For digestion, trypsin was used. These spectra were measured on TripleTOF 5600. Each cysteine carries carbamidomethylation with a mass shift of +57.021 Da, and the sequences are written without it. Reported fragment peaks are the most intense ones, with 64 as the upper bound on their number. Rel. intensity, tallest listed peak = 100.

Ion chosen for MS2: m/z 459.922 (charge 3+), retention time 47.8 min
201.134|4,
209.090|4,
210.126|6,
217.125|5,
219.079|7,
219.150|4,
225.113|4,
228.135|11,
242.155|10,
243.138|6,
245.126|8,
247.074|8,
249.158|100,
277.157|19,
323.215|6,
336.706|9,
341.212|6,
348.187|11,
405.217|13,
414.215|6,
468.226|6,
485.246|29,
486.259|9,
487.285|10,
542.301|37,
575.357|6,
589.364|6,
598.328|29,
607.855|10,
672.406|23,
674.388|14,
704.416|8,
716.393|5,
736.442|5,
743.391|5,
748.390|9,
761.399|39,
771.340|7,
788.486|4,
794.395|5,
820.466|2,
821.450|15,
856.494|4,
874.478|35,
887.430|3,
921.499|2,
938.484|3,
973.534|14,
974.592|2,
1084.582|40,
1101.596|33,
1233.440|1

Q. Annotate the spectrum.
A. y3 +SNK (348.19) | y4 +H (485.25) | y5 +L (598.33) | y6 +Y (761.40) | y7 +I (874.48) | y8 +V (973.53) | y8++ (487.29) | y9 +Q (1101.60) | y10++ +I (607.86) | b2 +YI (277.16) | b3 +Q (405.22) | y4-NH3 (468.23) | y6-H2O (743.39) | y9-NH3 (1084.58) | y9-H2O++ (542.30) | a2 (249.16) | internal-QV (228.14) | internal-YLH (414.22)

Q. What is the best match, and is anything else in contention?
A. YIQVIYLHSNK
P(correct): 99%

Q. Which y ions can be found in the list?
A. y3, y4, y5, y6, y7, y8, y9 and y10.

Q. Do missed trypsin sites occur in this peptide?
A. Missed sites: 0.